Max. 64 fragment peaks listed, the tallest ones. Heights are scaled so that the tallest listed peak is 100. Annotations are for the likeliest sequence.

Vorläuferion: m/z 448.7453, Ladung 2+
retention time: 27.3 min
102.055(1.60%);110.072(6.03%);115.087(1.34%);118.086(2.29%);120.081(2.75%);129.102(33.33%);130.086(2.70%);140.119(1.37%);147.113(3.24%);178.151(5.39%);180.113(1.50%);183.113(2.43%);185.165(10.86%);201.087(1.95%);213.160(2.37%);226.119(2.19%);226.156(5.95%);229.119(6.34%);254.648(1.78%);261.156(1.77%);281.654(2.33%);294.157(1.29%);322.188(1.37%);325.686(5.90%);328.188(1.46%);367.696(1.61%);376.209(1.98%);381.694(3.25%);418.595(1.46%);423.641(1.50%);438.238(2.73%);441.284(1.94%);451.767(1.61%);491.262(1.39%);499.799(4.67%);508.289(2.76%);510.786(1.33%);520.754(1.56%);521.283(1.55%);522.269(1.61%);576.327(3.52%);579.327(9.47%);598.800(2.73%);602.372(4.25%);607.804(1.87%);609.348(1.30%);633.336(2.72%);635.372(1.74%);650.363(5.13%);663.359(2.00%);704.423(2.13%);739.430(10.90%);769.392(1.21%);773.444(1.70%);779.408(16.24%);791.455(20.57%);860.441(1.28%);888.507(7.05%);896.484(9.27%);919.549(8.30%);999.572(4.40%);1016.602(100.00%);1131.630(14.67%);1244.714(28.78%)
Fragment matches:
102.055 → imm E
110.072 → imm H
118.086 → y1
229.119 → y2-H2O
254.648 → b4++
281.654 → b5-NH3++
325.686 → b6++
381.694 → b7-NH3++
491.262 → b4-NH3
508.289 → b4
579.327 → b5
633.336 → b6-NH3
650.363 → b6
779.408 → b7
896.484 → prec
Assignment: KELHAAEV (fairly confident, 90%)
Molecular formula: C39H65N11O13
Precursor mass error: -0.3 ppm
Backbone bonds with an ion: 4 of 7
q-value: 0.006
From protein: Stathmin-3 (STMN3, Q9NZ72)
Protein positions: 161-168
Protein's organism: Homo sapiens
Observed mass: 895.476 Da
Order taken from the database: K1-H4
Likely co-fragmented peptide: VLDPKSKWRSK/3 at m/z 448.60, with y1 147.113, b2 213.160, b3 328.188, y4 576.327, y5 704.423, y6 791.455, y7 919.549, y8 1016.602, y9 1131.630, y10 1244.714

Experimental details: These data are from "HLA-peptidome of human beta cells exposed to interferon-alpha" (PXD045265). Taxon: Homo sapiens. Conditions of this sample: strain: ECN90 beta-cell line; material: pancreatic beta cells; treatment: interferon-alpha; fraction: even HPLC fractions pool. The spectra come from peptides that were not subjected to protease digestion. Analysis was carried out on Q Exactive HF.